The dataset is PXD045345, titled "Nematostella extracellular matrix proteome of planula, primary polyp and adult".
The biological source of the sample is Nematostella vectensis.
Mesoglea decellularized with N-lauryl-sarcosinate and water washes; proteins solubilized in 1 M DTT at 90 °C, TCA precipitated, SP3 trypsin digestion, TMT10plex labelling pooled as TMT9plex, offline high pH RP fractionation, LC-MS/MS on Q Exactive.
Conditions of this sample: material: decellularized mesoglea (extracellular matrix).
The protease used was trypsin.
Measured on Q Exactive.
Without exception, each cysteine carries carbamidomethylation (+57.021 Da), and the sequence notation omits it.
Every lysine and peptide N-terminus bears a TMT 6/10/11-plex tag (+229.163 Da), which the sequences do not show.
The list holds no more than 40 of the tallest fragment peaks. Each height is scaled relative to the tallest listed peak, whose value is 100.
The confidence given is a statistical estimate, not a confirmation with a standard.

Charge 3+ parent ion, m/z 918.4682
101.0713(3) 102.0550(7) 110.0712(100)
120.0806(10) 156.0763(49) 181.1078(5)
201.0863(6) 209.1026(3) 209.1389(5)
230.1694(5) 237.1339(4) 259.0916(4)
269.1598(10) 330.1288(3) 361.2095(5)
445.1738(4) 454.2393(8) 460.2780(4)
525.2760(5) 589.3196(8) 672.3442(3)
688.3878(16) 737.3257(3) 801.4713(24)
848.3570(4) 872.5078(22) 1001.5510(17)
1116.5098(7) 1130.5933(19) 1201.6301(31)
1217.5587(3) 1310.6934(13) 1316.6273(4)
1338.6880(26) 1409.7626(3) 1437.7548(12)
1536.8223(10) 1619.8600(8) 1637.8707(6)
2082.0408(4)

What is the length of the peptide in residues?
A total of 23 residues.

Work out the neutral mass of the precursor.
The value is 2752.383 Da, the product of (m/z − 1.00728) and 3.

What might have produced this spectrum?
{"MVEVLAEEAHVVTPMSEFAGQIH": 0.99}

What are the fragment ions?
110.0712 -> H immonium, 156.0763 -> y1+, 1201.6301 -> b9+, 1338.6880 -> b10+, 801.4713 -> b5+, 872.5078 -> b6+, 1130.5933 -> b8+, 1001.5510 -> b7+, 688.3878 -> b4+, 1310.6934 -> a10+, 1437.7548 -> b11+, 120.0806 -> F immonium, 269.1598 -> y2+, 1536.8223 -> b12+, 589.3196 -> b3+, 1619.8600 -> b13-H2O+, 454.2393 -> y4+, 102.0550 -> E immonium, 1116.5098 -> y10+, 201.0863 -> int(AE), 1637.8707 -> b13+, 209.1389 -> int(HV-CO), 181.1078 -> int(AH-CO), 361.2095 -> b1+, 230.1694 -> tag ion, 525.2760 -> y5+, 237.1339 -> int(HV), 445.1738 -> int(PMSE), 460.2780 -> b2+, 1316.6273 -> y12+, 2082.0408 -> b17+, 259.0916 -> int(EE), 209.1026 -> int(AH), 1217.5587 -> y11+, 672.3442 -> y6+, 101.0713 -> Q immonium, 330.1288 -> int(AEE), 1409.7626 -> a11+

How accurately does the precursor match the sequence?
Against the calculated m/z of 918.4662, the error is +2.2 ppm.

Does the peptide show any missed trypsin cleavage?
Zero.

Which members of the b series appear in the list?
b1, b2, b3, b4, b5, b6, b7, b8, b9, b10, b11, b12, b13 and b17.